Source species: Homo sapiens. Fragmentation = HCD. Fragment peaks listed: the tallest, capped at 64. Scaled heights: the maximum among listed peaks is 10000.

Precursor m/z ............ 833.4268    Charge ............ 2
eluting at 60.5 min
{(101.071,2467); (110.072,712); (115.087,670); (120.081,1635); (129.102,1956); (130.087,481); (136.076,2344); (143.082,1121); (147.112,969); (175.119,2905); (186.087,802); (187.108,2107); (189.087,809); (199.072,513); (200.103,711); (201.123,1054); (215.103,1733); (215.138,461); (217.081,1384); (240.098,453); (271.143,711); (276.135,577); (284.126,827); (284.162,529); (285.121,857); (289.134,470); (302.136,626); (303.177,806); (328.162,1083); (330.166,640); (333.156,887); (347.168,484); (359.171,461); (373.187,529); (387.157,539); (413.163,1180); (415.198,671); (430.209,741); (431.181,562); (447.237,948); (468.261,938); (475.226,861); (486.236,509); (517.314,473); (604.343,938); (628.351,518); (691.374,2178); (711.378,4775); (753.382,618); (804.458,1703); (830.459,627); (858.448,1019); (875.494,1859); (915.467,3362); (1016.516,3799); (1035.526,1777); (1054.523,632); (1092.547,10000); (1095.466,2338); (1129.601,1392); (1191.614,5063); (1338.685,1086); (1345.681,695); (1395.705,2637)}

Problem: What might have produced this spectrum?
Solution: AAQGFVGC[Carbamidomethyl]ALSSTIQR (0.99)

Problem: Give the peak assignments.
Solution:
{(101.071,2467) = imm. Q; (110.072,712) = unassigned; (115.087,670) = a2; (120.081,1635) = imm. F; (129.102,1956) = unassigned; (130.087,481) = unassigned; (136.076,2344) = unassigned; (143.082,1121) = b2; (147.112,969) = unassigned; (175.119,2905) = y1; (186.087,802) = internal QG; (187.108,2107) = unassigned; (189.087,809) = internal ST; (199.072,513) = unassigned; (200.103,711) = internal AQ; (201.123,1054) = internal LS; (215.103,1733) = unassigned; (215.138,461) = internal TI; (217.081,1384) = unassigned; (240.098,453) = unassigned; (271.143,711) = b3; (276.135,577) = unassigned; (284.126,827) = unassigned; (284.162,529) = unassigned; (285.121,857) = unassigned; (289.134,470) = unassigned; (302.136,626) = unassigned; (303.177,806) = y2; (328.162,1083) = b4; (330.166,640) = unassigned; (333.156,887) = internal QGF; (347.168,484) = unassigned; (359.171,461) = unassigned; (373.187,529) = unassigned; (387.157,539) = unassigned; (413.163,1180) = unassigned; (415.198,671) = unassigned; (430.209,741) = unassigned; (431.181,562) = unassigned; (447.237,948) = a5; (468.261,938) = unassigned; (475.226,861) = b5; (486.236,509) = unassigned; (517.314,473) = y4; (604.343,938) = y5; (628.351,518) = unassigned; (691.374,2178) = y6; (711.378,4775) = unassigned; (753.382,618) = y14-18^2+; (804.458,1703) = y7; (830.459,627) = unassigned; (858.448,1019) = unassigned; (875.494,1859) = y8; (915.467,3362) = unassigned; (1016.516,3799) = unassigned; (1035.526,1777) = y9; (1054.523,632) = unassigned; (1092.547,10000) = y10; (1095.466,2338) = unassigned; (1129.601,1392) = unassigned; (1191.614,5063) = y11; (1338.685,1086) = y12; (1345.681,695) = unassigned; (1395.705,2637) = y13}

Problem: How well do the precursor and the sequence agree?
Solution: Computed m/z 833.4225, giving +5.2 ppm error.